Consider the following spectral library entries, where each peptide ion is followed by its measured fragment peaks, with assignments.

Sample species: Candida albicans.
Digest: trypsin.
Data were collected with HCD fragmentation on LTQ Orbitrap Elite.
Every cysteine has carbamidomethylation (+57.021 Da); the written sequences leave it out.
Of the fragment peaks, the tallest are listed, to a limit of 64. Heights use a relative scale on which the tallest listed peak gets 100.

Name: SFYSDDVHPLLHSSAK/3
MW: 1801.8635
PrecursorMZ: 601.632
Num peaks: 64
102.056 4
110.072 44 immonium H
120.082 34 immonium F
129.103 28 y1-H2O
130.087 8 y1-NH3
136.077 50 immonium Y
141.103 4
144.082 6
147.114 14 y1
155.119 11
162.092 9
173.130 18
175.120 11
183.114 4
183.150 5
187.109 4
187.145 12
199.109 4
200.141 21 y2-H2O
201.125 8 y2-NH3
203.122 10
207.114 100 a2
209.130 5
215.140 7
218.151 5 y2
223.109 5
226.120 4
228.135 10
231.118 4
235.108 13 b2
242.151 8
261.126 5
283.144 4
297.158 6
318.095 6 int. SDD
392.217 6 y4
452.227 5
481.159 6 int. YSDD
495.285 4 y9++
529.276 7 y5
530.291 5
531.317 10
545.290 6
554.224 5
565.312 6
592.305 5
594.298 6
603.341 11
689.310 4
703.369 15 y13++
706.853 6
717.289 6
721.396 4
742.372 5
772.501 4
784.894 6 y14++
816.469 5
852.498 30 y8
921.487 4
972.617 7
974.527 12
989.560 5 y9
1000.491 7
1050.529 4
Estimated confidence: 99%

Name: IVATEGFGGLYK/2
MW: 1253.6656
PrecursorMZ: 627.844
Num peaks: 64
101.072 11
102.056 9 immonium E
110.072 7
120.082 28 immonium F
122.072 6
129.103 14 y1-H2O
130.087 10 y1-NH3
136.076 13 immonium Y
143.119 5 int. VA-CO
145.098 5 int. AT-CO
147.114 18 y1
155.083 5 int. AT-H2O
159.077 6
159.093 13
171.114 5 int. VA
173.093 6 int. AT
175.120 11
185.094 5
185.166 100 a2
187.145 11
197.130 5
199.182 88
213.088 6 int. TE-H2O
213.161 53 b2
215.141 13
227.177 48
231.098 7 int. TE
233.166 8
246.128 13
253.096 7
260.199 8
270.110 8
274.124 6
280.168 6
284.200 7 b3
285.158 5
288.205 5
298.178 10
310.178 16 y2
359.159 5 int. ATEG
411.264 7
423.264 5 y3
480.287 6 y4
499.741 5
537.310 12 y5
557.369 28
630.387 14
656.333 5
668.403 9
684.378 6 y6
685.424 5
715.346 5
741.400 26 y7
743.389 5
812.386 11
814.474 10
870.440 13 y8
915.519 29
971.488 11 y9
998.462 11
1024.522 5 y10-H2O
1028.602 39
1042.527 44 y10
1141.599 7 y11
Estimated confidence: 99%

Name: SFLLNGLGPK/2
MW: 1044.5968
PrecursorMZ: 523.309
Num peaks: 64
101.072 10
102.056 7
110.072 11
120.082 46 immonium F
127.088 4 int. GP-CO
129.103 21 y1-H2O
130.087 12 y1-NH3
131.119 7
136.076 11
147.114 21 y1
153.139 14
155.082 11 int. GP
157.135 7
162.092 7
173.093 21
175.120 7
181.135 12
183.078 8
185.130 4
187.145 5
197.130 4
199.182 9 int. LL-CO
200.141 6 int. LN-CO
201.088 17
201.124 4
207.114 100 a2
209.130 17
226.156 4 y2-H2O
227.177 6 int. LL
228.136 12 int. LN
233.166 5
235.109 39 b2
242.151 14
244.167 12 y2
260.198 9
285.159 4 int. LNG
296.163 5
301.189 25 y3
313.189 5
341.221 7 int. LLN
345.226 7
348.193 6 b3
356.235 5
357.214 4
372.194 5
374.243 10 int. FLL
414.275 4 y4
471.298 10 y5
487.327 11
525.234 6
568.312 4 y6-NH3
573.339 6
585.339 25 y6
600.413 8
601.415 15
672.412 6
698.424 32 y7
711.451 8
712.448 12
729.479 8
811.509 30 y8
835.471 12
842.560 4
946.549 5
Estimated confidence: 99%

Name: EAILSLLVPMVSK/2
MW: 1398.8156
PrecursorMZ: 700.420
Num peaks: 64
101.072 10
102.056 16 a1
104.054 11 immonium M
110.072 15
114.056 8
120.082 100
129.103 20 y1-H2O
130.066 8
130.087 11 y1-NH3
132.082 29
133.044 15
136.077 64
143.119 9
147.114 26 y1
157.134 7
159.092 16
171.114 11
173.057 11
173.093 17 a2
173.130 10
175.120 12
183.078 10 b2-H2O
185.130 8
185.166 9
197.130 6
199.182 10
201.089 57 b2
201.124 17
215.140 6
223.110 9
227.177 9
228.135 8
229.101 14
233.130 23
234.150 8 y2
242.151 6
244.094 7
246.129 7
260.198 10
261.125 33
268.167 11
284.198 9
289.120 27
296.162 6 b3-H2O
296.198 8 int. ILS-H2O
314.172 23 b3
314.209 13 int. ILS
328.171 20 int. VPM
333.217 11 y3
358.141 11
359.179 14
376.155 12
415.204 6 int. PMVS
496.279 7 b5-H2O
561.311 62 y5
618.368 8
660.381 15 y6
731.461 8
773.461 9 y7
859.517 16
973.585 13 y9
1070.500 7
1109.606 9
1304.594 7
Estimated confidence: 99%

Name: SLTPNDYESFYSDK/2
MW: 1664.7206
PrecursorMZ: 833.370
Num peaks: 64
101.072 6
120.082 8 immonium F
129.103 18 y1-H2O
130.087 10 y1-NH3
136.076 28 immonium Y
147.114 21 y1
167.083 6
171.113 7 int. TP-CO
173.130 100 a2
175.120 6
181.098 5 int. TP-H2O
184.109 8 int. PN-CO
199.109 8 int. TP
199.182 17
201.125 89 b2
212.104 23 int. PN
215.141 6 int. LT
227.177 4
230.079 5 int. ND
244.094 4
256.167 8
258.147 4
262.141 16 y2
276.103 7
288.204 4
295.141 4
302.173 21 b3
327.132 29 int. PND
330.170 4
331.165 4 y3-H2O
349.174 28 y3
428.179 6 int. TPND
445.175 10
462.203 6
473.170 4
490.197 7 int. PNDY
512.238 23 y4
619.240 12 int. PNDYE
659.308 12 y5
674.276 7 y11-NH3++
675.328 4
682.790 43 y11++
706.272 4 int. PNDYES
710.818 4
724.307 8 y12-H2O++
733.314 11 y12++
746.340 30 y6
804.379 6
853.340 4
857.377 4 y7-H2O
875.382 22 y7
917.458 7
1032.493 6
1038.444 19 y8
1040.440 4
1153.475 24 y9
1195.558 6
1267.519 28 y10
1310.581 8
1347.531 4
1364.572 43 y11
1421.613 6
1438.644 5
1465.620 7 y12
Estimated confidence: 99%

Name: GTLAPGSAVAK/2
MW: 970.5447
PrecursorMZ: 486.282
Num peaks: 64
101.070 3
110.070 10
113.070 5
120.079 5
129.101 21
129.111 3
130.085 8 y1-NH3
131.080 14 a2
136.074 4
141.064 11 b2-H2O
147.111 17 y1
155.080 6
157.132 7
159.075 16 b2
175.117 11
185.130 8 int. LA
187.145 8 int. TL-CO
200.138 3
215.140 4 int. TL
216.096 3
218.151 18 y2
224.104 4 int. PGS-H2O
226.156 11
228.132 3
229.128 3
230.111 3
236.138 3
242.115 13 int. PGS
244.165 3 a3
254.151 91 b3-H2O
254.177 3
261.158 5
272.162 29 b3
280.168 4
285.156 6
295.142 11
297.192 3
302.133 3
313.153 38 int. APGS
315.186 36 y7++
317.220 9 y3
325.187 3 b4-H2O
333.179 5
343.200 7 b4
366.177 3
384.180 4
384.229 15
388.256 4 y4
394.210 5
412.222 25 int. PGSAV
455.266 9
465.246 6
469.291 6
470.278 4
475.291 6 y5
483.259 14 int. PGSAVA
501.271 6
519.283 4
532.314 14 y6
611.355 5 y7-H2O
629.366 100 y7
677.349 4
700.404 24 y8
813.488 5 y9
Estimated confidence: 99%